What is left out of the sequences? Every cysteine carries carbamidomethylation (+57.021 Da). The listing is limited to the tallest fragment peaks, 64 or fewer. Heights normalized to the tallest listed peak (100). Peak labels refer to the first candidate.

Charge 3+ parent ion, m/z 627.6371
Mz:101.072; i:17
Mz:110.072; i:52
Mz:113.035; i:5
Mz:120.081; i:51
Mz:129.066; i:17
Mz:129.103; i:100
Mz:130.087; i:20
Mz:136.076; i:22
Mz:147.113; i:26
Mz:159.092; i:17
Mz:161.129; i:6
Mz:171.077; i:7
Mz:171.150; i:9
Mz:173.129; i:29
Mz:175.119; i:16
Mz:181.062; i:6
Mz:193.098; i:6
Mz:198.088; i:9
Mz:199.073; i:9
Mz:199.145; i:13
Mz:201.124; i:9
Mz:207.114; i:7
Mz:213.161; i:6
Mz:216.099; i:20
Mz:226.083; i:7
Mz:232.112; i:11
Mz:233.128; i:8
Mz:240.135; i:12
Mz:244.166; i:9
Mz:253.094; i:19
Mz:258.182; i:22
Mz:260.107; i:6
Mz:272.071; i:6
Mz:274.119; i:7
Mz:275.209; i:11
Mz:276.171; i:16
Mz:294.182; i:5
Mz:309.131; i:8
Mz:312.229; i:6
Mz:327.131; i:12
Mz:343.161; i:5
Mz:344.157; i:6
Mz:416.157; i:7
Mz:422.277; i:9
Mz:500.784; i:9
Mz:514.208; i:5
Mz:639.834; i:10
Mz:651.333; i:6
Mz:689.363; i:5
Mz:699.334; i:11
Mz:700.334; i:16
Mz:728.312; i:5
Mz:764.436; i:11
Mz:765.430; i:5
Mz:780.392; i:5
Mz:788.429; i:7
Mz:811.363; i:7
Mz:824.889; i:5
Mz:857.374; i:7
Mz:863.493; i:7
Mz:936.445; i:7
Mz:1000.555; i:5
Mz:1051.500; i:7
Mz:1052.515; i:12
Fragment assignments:
101.072 → Imm-Q
110.072 → Imm-H
120.081 → Imm-F
129.103 → y1-H2O
130.087 → y1-NH3
136.076 → Imm-Y
147.113 → y1
198.088 → b2-H2O
199.073 → b2-NH3
216.099 → b2
258.182 → y2-NH3
275.209 → y2
327.131 → b3-NH3
343.161 → int VNE
344.157 → b3
416.157 → int YDH
422.277 → y3
500.784 → y8^2
639.834 → y10^2
689.363 → y11^2
764.436 → y6
824.889 → y13-NH3^2
863.493 → y7
1000.555 → y8
Hits:
* TNQCVYDHVNEVFKK 0.99
Monoisotopic mass: 1879.8887 Da; Share of listed intensity explained: 55%; Backbone bonds with an ion: 10 of 14; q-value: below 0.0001; Protein: Glutamate carboxypeptidase (NCU07153, Q1K5Y1); Organism: Neurospora crassa

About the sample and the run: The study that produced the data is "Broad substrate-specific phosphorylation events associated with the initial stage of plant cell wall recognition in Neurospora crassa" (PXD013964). Organism of origin: Neurospora crassa. Recorded for this sample: strain: FGSC 2489; genotype: wild type; medium: Vogel's salts, pre-grown on 2% sucrose; treatment: cellobiose; dose: 0.5%; time: 2 minute. Cleavage enzyme: trypsin. The peptides were measured on Q Exactive.